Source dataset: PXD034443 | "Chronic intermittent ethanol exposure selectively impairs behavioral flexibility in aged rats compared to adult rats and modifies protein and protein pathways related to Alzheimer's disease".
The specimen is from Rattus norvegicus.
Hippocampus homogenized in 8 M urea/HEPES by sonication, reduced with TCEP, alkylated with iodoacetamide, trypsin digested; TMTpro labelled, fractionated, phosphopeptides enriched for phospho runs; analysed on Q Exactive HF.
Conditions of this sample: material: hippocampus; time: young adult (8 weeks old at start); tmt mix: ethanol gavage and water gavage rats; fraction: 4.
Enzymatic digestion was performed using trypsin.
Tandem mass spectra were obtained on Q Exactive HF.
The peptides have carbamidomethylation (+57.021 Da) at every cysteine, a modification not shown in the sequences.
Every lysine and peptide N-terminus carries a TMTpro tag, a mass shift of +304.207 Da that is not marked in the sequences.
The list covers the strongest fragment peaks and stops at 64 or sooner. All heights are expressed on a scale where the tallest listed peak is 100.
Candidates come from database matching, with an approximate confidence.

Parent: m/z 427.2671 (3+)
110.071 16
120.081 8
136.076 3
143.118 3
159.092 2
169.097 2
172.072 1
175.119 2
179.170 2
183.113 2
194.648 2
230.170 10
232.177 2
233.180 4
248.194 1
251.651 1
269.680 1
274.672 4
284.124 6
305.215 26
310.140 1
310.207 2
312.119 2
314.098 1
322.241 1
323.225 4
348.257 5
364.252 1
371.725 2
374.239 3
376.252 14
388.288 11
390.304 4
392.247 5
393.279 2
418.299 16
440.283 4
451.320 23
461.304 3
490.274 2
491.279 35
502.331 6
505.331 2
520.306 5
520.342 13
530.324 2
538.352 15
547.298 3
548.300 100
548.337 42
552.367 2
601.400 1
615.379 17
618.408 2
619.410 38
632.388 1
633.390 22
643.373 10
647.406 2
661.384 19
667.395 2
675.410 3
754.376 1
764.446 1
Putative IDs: {"EGGLPAK": 0.75}
Measured neutral mass: 1278.779 Da
Ions assigned: 169.097 is internal-PA, 305.215 is tag ion, 310.207 is y3^2+, 451.320 is y1, 491.279 is b2, 505.331 is y2-17, 520.306 is a3, 548.300 is b3, 601.400 is y3-18, 619.410 is y3, 633.390 is a4, 643.373 is b4-18, 661.384 is b4